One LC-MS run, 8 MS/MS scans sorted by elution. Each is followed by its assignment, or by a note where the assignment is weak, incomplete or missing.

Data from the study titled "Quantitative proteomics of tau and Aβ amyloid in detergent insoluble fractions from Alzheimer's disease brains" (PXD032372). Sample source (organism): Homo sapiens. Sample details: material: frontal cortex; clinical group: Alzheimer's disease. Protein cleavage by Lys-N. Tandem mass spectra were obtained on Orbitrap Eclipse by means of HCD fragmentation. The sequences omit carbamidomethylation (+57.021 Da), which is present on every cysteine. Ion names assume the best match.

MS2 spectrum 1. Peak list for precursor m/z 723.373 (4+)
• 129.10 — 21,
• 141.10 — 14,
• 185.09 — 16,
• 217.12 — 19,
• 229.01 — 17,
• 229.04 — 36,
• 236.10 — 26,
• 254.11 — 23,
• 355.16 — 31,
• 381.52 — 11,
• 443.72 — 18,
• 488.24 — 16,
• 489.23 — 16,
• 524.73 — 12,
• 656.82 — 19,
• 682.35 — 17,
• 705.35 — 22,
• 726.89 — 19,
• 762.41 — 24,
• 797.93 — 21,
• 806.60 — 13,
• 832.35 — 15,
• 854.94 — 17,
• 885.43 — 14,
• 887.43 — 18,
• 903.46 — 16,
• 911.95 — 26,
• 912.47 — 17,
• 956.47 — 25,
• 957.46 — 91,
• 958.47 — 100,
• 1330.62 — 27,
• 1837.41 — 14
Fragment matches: 726.89: y12 2+, 762.41: y13 2+ +A, 797.93: y14 2+ +A, 854.94: y15 2+ +N, 911.95: y16 2+ +N, 903.46: y16-NH3 2+
Suggested sequence: KTPIIEEEQNNAANTQKHPSRRSEL [uncertain, 60%]

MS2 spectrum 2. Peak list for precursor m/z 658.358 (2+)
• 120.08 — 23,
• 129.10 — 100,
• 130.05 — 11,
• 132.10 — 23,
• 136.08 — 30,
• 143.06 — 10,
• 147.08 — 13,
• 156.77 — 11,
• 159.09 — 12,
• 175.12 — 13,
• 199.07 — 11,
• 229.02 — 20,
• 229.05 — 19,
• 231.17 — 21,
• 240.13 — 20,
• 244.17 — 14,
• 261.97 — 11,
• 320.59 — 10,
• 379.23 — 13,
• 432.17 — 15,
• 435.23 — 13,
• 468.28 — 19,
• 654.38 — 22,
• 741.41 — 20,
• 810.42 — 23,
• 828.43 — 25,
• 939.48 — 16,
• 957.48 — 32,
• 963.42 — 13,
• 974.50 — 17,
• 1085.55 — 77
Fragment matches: 132.10: y1 +L, 231.17: y2 +V, 468.28: b4, 654.38: b6 +SV, 741.41: b7 +S, 957.48: b9 +SE, 1085.55: b10 +Q, 240.13: b2-H2O, 810.42: b8-H2O, 939.48: b9-H2O
Suggested sequence: KEPISVSSEQVL [secure, 99%]

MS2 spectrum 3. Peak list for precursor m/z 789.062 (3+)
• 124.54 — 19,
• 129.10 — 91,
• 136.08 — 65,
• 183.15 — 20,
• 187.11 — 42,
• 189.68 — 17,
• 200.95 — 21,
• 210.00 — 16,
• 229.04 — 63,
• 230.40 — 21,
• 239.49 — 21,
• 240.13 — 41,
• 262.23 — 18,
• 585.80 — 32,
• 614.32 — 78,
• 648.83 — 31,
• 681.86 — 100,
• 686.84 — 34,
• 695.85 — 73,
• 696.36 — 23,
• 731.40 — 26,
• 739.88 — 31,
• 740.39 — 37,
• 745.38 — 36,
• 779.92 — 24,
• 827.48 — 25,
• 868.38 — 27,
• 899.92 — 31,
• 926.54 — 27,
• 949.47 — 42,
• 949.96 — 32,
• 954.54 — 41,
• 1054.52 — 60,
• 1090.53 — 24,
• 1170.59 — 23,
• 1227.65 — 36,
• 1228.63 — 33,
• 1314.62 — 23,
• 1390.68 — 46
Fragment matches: 899.92: y17 2+, 949.47: y18 2+ +V, 1054.52: y20 2+ +PI, 1090.53: b10, 1390.68: b13 +GKD, 695.85: b13 2+, 129.10: y1-H2O, 240.13: b2-H2O, 686.84: b13-H2O 2+, 136.08: imm Y
Suggested sequence: KEPIVGSTDYGKDEDSAEALLK [uncertain, 60%]

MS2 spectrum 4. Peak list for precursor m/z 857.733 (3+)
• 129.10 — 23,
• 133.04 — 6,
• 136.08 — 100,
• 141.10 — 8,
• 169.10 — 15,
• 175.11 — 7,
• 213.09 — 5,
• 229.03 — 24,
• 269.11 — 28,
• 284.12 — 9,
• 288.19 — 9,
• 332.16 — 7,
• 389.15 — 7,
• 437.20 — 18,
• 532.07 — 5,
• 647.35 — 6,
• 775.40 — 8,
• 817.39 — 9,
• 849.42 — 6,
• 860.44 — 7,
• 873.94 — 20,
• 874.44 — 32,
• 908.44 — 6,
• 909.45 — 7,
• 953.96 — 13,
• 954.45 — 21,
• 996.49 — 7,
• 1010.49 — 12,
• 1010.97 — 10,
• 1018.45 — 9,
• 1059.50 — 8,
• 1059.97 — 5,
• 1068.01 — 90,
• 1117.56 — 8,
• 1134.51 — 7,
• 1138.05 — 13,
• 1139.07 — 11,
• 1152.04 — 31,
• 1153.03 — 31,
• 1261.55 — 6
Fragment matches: 269.11: y2 +YS, 437.20: y4 +PA, 647.35: b6, 775.40: b8 +GA, 1117.56: b11 +VQD, 817.39: b15 2+, 873.94: b16 2+ +I, 953.96: b17 2+ +C, 1010.49: b18 2+ +I, 1068.01: b19 2+ +D, 1152.04: b21 2+ +PA, 141.10: b3-H2O 2+, 1059.50: b19-NH3 2+, 169.10: int. PA, 213.09: int. DP, 284.12: int. DPA, 389.15: int. CID, 133.04: imm C(cam), 136.08: imm Y, 874.44: b16 2+ 13C
Suggested sequence: KLGNYAGAVQDCERAICIDPAYS [probable, 90%]

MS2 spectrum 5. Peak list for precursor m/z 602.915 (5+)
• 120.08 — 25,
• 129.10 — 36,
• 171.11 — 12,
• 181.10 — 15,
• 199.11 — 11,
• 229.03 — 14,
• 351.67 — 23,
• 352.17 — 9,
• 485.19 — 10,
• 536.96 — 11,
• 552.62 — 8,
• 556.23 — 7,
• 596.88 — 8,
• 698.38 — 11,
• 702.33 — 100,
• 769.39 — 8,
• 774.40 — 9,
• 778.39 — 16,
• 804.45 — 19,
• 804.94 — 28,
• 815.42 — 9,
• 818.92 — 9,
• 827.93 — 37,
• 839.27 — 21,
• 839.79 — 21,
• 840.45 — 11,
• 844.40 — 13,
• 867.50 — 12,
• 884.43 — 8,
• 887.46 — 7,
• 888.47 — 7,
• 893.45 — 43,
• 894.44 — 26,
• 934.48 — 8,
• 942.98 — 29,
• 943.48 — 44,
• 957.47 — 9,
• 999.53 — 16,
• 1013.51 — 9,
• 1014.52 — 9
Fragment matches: 702.33: y6, 351.67: y6 2+, 815.42: y7 +I, 1013.51: y9 +PT, 867.50: b8, 778.39: b14 2+, 827.93: b15 2+ +V, 893.45: b16 2+ +M, 942.98: b17 2+ +V, 999.53: b18 2+ +L, 129.10: y1-H2O, 769.39: b14-H2O 2+, 818.92: b15-H2O 2+, 934.48: b17-NH3 2+, 171.11: int. VA, 181.10: int. TP-H2O, 199.11: int. TP, 485.19: int. PEEE, 556.23: int. PEEEA, 943.48: b17 2+ 13C, 1014.52: y9 13C
Suggested sequence: KRVATPVDWKDGDSVMVLPTIPEEEAK [probable, 90%]

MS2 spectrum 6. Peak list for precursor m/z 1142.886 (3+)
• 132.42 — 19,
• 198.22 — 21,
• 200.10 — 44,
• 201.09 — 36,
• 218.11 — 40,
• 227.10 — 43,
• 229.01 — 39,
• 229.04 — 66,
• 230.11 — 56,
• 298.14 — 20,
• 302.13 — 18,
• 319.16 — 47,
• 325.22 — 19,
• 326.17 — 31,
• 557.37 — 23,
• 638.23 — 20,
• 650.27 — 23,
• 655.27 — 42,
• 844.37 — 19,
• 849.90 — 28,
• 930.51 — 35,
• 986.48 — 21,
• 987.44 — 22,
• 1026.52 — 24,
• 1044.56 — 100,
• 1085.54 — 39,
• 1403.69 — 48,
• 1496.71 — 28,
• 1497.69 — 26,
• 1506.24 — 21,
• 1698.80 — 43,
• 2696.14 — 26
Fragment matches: 218.11: y2 +QA, 319.16: y3 +T, 1403.69: y13, 557.37: b5, 930.51: b8 +NCV, 1044.56: b9 +N, 1698.80: b15, 849.90: b15 2+, 200.10: y2-H2O, 201.09: y2-NH3, 302.13: y3-NH3, 325.22: b3-H2O, 1496.71: b13-NH3, 227.10: int. PE, 230.11: int. TQ, 326.17: int. PEV, 655.27: int. PENENA
Suggested sequence: KTLTLNCVNPENENAPEVPVKGLDCDTVTQA [uncertain, 60%]

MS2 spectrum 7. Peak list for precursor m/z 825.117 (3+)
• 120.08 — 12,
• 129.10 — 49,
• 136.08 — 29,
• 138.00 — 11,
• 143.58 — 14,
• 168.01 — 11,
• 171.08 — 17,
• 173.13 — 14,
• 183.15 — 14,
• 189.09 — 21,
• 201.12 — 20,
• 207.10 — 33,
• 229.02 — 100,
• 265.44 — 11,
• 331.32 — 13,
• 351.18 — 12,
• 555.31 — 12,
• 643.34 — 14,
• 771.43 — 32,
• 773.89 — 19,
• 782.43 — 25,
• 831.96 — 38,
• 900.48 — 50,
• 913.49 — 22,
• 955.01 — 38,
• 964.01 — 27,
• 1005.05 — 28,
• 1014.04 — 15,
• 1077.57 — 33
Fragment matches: 207.10: y2 +ST, 771.43: b6, 900.48: b7 +E, 782.43: b13 2+, 831.96: b14 2+ +V, 913.49: b15 2+ +Y, 964.01: b16 2+ +T, 1077.57: b18 2+ +VQ, 189.09: y2-H2O, 955.01: b16-H2O 2+, 1005.05: b17-NH3 2+, 173.13: int. TV-CO, 201.12: int. TV, 136.08: imm Y
Suggested sequence: KTILEWEPKPVNQVYTVQIST [probable, 90%]

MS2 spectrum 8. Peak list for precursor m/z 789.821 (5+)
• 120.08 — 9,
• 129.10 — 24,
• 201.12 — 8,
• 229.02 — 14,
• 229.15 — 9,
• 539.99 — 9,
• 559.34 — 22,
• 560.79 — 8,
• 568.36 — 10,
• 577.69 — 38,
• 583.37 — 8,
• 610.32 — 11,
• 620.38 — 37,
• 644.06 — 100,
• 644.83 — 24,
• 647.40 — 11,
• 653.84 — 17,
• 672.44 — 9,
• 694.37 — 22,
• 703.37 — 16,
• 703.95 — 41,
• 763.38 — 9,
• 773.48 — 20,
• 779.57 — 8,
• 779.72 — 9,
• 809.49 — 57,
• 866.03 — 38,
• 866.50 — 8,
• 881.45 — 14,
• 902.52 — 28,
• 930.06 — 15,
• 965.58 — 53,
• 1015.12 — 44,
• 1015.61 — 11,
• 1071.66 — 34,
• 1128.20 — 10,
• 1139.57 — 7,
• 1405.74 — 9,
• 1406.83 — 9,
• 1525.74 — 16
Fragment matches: 559.34: y5, 773.48: y7 +TI, 902.52: y8 +E, 1015.61: y9 +I, 560.79: b10 2+, 610.32: b11 2+ +V, 653.84: b12 2+ +S, 1405.74: b13 +V, 703.37: b13 2+, 129.10: y1-H2O, 644.83: b12-H2O 2+, 694.37: b13-H2O 2+
Suggested sequence: KALRTDYNASVSVPDSSGPERILSISADIETIGEILK [probable, 90%]